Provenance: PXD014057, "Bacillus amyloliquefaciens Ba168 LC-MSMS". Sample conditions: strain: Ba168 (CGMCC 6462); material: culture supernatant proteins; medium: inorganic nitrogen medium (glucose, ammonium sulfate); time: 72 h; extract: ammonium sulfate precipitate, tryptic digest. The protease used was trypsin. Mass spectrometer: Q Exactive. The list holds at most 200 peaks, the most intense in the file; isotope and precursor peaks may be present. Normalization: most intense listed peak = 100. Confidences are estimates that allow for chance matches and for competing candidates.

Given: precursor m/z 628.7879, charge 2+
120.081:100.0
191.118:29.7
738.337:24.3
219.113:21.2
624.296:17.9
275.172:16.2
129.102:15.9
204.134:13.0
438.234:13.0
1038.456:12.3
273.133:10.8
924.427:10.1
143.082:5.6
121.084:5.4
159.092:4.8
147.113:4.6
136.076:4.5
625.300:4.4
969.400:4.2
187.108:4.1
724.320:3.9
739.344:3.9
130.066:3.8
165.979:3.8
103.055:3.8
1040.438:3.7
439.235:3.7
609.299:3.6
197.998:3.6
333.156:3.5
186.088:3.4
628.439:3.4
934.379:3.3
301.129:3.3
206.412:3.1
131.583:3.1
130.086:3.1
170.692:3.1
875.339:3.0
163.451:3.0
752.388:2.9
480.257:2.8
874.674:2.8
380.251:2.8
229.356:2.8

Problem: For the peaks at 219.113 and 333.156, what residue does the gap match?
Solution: A residue mass of 114.043, that of asparagine (N), matches the observed gap of 114.043.

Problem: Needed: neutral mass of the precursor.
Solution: With 1.00728 as the proton mass, (m/z − 1.00728) × 2 = 1255.561 Da.

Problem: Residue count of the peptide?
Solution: Number of residues: 11.

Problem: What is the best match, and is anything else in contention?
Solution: FANWNGEYAGK
Confidence in the match: near certain, 99%

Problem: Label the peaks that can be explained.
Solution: imm(F) at 120.08; imm(F) isotope at 121.08; y1-H2O+ at 129.10; y1-NH3+ at 130.09; imm(Y) at 136.08; y1+ at 147.11; imm(W) at 159.09; AN internal at 186.09; y2-NH3+ at 187.11; a2+ at 191.12; y2+ at 204.13; b2+ at 219.11; NW-CO internal at 273.13; y3+ at 275.17; NW internal at 301.13; b3+ at 333.16; y4+ at 438.23; y4+ isotope at 439.24; y6+ at 624.30; y6+ isotope at 625.30; y7+ at 738.34; y7+ isotope at 739.34; y8+ at 924.43; y9+ at 1038.46